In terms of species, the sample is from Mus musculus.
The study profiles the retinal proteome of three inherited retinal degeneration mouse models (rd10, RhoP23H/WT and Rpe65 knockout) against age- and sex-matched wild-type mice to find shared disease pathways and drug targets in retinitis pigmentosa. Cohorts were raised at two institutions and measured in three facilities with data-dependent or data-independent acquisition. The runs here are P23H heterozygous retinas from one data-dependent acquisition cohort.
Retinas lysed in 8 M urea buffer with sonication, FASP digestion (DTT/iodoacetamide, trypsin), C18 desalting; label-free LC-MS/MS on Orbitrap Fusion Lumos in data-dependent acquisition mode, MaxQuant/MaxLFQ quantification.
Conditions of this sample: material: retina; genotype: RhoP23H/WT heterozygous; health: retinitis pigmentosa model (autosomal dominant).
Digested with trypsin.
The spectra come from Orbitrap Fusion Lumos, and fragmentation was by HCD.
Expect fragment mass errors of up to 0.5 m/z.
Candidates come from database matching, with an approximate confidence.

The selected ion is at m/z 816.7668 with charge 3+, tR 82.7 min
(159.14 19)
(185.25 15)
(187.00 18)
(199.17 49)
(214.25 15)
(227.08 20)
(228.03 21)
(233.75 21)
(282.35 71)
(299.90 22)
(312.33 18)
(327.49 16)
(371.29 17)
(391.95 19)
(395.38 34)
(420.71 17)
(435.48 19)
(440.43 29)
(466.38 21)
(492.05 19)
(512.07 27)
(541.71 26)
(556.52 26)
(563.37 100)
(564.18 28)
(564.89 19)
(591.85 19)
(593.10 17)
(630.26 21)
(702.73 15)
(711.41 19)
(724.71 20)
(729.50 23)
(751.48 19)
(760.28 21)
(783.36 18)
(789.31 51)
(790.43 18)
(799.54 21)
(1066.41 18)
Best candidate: ILGGVISAISEAAAQ[Deamidated]YNPEPPPPR
P(correct): 35%
Not ruled out: ILGGVISAISEAAAQYN[Deamidated]PEPPPPR 5%; something unlisted 60%
Assigned peaks, assuming the first:
185.25  y3^2
199.17  a2
227.08  b2
233.75  y4^2
282.35  y5^2
395.38  y7^2
440.43  b5
466.38  y4
556.52  b12^2
563.37  y5
564.18  y5 13C
591.85  b13^2
711.41  b8
789.31  y7
790.43  y7 13C
1066.41  y9